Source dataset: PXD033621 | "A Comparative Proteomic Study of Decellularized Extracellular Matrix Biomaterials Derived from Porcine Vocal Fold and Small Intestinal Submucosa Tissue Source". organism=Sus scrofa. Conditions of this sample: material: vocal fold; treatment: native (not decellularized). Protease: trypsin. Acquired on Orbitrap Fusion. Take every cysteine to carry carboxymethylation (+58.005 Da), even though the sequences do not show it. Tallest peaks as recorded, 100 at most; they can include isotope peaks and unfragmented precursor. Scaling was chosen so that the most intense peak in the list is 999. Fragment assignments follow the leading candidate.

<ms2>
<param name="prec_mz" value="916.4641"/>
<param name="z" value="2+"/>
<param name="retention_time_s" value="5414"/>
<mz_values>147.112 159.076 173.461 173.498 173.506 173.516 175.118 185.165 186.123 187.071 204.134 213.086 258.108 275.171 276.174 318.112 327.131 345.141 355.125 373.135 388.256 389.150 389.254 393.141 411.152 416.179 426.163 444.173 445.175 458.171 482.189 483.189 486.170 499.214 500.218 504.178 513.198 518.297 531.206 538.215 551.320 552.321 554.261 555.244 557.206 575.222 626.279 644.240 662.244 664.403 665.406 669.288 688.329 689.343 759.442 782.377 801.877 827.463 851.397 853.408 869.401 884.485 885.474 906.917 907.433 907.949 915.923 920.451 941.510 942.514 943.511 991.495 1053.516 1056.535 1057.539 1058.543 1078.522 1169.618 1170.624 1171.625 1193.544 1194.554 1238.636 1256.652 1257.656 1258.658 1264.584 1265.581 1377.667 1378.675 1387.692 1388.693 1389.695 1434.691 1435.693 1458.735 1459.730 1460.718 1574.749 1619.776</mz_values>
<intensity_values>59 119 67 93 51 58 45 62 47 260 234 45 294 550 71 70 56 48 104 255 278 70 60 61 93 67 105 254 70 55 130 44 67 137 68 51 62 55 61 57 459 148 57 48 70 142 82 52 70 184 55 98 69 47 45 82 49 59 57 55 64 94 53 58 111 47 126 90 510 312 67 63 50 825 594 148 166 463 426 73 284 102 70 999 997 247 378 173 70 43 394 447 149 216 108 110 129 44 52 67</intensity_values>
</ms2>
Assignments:
175.118: y1
389.254: y3
518.297: y4
759.442: y6
920.451: y7
991.495: y8
1078.522: y9
1193.544: y10
1264.584: y11
1377.667: y12
689.343: y12 2+
1434.691: y13
1619.776: y15
801.877: y15-NH3 2+
551.320: b6-NH3
185.165: a2
907.949: parent-NH3 2+
552.321: b6-NH3 isotope
1194.554: y10 isotope
1265.581: y11 isotope
1378.675: y12 isotope
1435.693: y13 isotope
Putative IDs:
1. VLGQGLADSACQLETLR - 99%
Modifications: only the fixed ones; Molecular formula: C76H130N22O28S; Bond coverage: 12 of 16; Measured neutral mass: 1830.914 Da; Stretches of unproven order: V1-L2, G3-Q4, Q12-L13, T15-L16
Probably mixed in: GEADAMSLDGGYIYIAGK (2+, m/z 915.93): y1 147.112, b2 187.071, y2 204.134, b3 258.108, y3 275.171, b4 373.135, y4 388.256, b5 444.173, b7 662.244, y6 664.403, y8 884.485, y9 941.510, y10 1056.535, y11 1169.618, y12 1256.652, y13 1387.692, y14 1458.735